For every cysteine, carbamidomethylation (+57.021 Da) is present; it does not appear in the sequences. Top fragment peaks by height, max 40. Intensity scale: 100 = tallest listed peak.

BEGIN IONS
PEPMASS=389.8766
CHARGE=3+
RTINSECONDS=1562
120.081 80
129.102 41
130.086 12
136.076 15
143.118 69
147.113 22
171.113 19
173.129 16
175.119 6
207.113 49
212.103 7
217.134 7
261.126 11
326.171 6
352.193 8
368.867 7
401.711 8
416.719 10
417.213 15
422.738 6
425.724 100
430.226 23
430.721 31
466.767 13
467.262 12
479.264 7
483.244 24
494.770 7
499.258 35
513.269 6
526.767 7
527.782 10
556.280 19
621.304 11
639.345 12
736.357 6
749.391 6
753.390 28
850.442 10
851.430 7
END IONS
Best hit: GLFPNSNYKK [99%]
Chemical formula: C54H82N14O15 | Theoretical neutral mass: 1166.6084 Da | Precursor mass error: -0.4 ppm | Backbone bonds with an ion: 5 of 9 | Measured neutral mass: 1166.608 Da
Peaks accounted for: 120.08 [imm F]; 129.10 [y1-H2O]; 130.09 [y1-NH3]; 136.08 [imm Y]; 143.12 [a2]; 147.11 [y1]; 171.11 [b2]; 212.10 [internal PN]; 416.72 [y7-H2O²⁺]; 417.21 [y7-NH3²⁺]; 425.72 [y7²⁺]; 499.26 [y8²⁺]; 639.35 [y5]; 736.36 [y6-NH3]; 753.39 [y6]; 850.44 [y7]

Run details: Frag. method: HCD. No biological sample was used; the peptides were synthesised.